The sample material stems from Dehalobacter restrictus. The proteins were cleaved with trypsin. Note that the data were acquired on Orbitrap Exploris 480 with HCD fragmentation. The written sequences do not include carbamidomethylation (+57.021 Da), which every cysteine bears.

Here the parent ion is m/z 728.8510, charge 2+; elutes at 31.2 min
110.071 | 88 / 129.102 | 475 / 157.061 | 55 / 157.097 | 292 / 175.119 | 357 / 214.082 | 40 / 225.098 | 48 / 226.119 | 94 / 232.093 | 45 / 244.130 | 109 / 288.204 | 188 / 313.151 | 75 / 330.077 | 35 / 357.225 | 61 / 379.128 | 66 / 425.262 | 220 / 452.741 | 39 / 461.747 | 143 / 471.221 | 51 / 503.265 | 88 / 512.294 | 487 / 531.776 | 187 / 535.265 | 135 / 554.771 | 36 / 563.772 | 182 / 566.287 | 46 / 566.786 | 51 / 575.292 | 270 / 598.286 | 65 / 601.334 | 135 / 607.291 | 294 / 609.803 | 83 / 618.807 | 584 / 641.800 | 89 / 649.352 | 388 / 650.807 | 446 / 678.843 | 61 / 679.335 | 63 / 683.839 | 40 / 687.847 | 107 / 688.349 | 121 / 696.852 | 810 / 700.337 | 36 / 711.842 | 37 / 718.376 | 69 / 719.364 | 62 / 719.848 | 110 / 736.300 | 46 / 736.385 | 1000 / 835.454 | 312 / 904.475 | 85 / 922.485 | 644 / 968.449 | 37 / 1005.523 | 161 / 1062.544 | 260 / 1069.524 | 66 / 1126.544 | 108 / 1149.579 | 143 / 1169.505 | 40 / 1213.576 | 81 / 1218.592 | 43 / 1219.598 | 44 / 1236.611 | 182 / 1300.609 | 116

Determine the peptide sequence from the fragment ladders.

Taking the precursor at m/z 728.8510 with its charge of 2+, we get a neutral mass of 1455.687 Da.

y series | from C-terminus | start H2O + H+ (19.018):
y1 175.119: +156.101 = R
y2 288.204: +113.085 = L/I
y3 425.262: +137.058 = H
y4 512.294: +87.032 = S
y5 649.352: +137.058 = H
y6 736.385: +87.033 = S
y7 835.454: +99.069 = V
y8 922.485: +87.031 = S
y9 1069.524: +147.039 = M(+15.99)
y10 1126.544: +57.020 = G
y11 1213.576: +87.032 = S
y12 1300.609: +87.033 = S
Subtract the last y ion from the whole peptide (MH+): 156.09 = a gap (could be R, or G + V, in either order)

The b ladder begins at 1.007 (a proton) and is read from the N-terminus:
b(n) 157.097: +156.090 = a gap (could be R, or G + V, in either order)
b(n) 244.130: +87.033 = S
b(n) 1169.505: +925.375 = residues not identified by this step
Gap from the last b ion to MH+ - H2O: 269.18 = a gap (could be L/I + R, in either order)

Partial sequence: [gap 156.090]SSGM(+15.99)SVSHSHLR. Read L as L or I.

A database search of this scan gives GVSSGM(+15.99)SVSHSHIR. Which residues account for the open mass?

- GV: calculated 156.090, observed 156.090
Peptide mass: 1455.689 Da (calculated).

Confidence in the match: 99%
Annotated peaks: 175.119: y1; 288.204: y2; 425.262: y3; 512.294: y4; 649.352: y5; 736.385: y6; 835.454: y7; 922.485: y8; 461.747: y8++; 1069.524: y9; 535.265: y9++; 1126.544: y10; 563.772: y10++; 1213.576: y11; 607.291: y11++; 1300.609: y12; 650.807: y12++; 700.337: y13++; 157.097: b2; 244.130: b3; 1169.505: b12; 641.800: b13++; 718.376: y6-H2O; 719.364: y6-NH3; 904.475: y8-H2O; 452.741: y8-H2O++; 1005.523: y9-CH4SO; 503.265: y9-CH4SO++; 1062.544: y10-CH4SO; 531.776: y10-CH4SO++; 554.771: y10-H2O++; 1149.579: y11-CH4SO; 575.292: y11-CH4SO++; 598.286: y11-H2O++; 1236.611: y12-CH4SO; 618.807: y12-CH4SO++; 226.119: b3-H2O; 313.151: b4-H2O; 471.221: b6-CH4SO; 968.449: b11-CH4SO; 1218.592: b13-CH4SO; 129.102: a2; 696.852: prec-CH4SO++; 719.848: prec-H2O++; 214.082: int(SSG-H2O); 225.098: int(SH); 232.093: int(SSG); 379.128: int(SSGM(+15.99)); 110.071: immonium H; 1219.598: b13-CH4SO isotope